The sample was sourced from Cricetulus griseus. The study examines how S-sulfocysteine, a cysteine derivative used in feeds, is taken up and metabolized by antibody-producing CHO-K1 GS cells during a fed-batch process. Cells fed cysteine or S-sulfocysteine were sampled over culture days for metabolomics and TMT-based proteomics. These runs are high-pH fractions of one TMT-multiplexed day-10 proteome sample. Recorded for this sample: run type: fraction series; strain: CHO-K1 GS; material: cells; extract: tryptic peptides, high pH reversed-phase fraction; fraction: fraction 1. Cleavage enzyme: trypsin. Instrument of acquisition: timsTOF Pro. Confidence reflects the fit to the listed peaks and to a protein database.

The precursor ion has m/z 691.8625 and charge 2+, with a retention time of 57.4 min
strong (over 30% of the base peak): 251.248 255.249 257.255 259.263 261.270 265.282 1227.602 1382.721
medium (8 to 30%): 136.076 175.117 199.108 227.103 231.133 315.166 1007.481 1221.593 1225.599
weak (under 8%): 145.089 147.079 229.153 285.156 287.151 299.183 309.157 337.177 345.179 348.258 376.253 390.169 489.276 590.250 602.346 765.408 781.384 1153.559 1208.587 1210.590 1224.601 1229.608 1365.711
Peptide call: [TMTpro]-APEYEAAATR, medium
Observed mass: 1381.710 Da
Labelled peaks: imm Y (136.076); y1 (175.117); a1 (348.258); b1 (376.253); y5 (489.276); b3 (602.346); b4 (765.408); y7 (781.384); y9 (1007.481); prec (1382.721)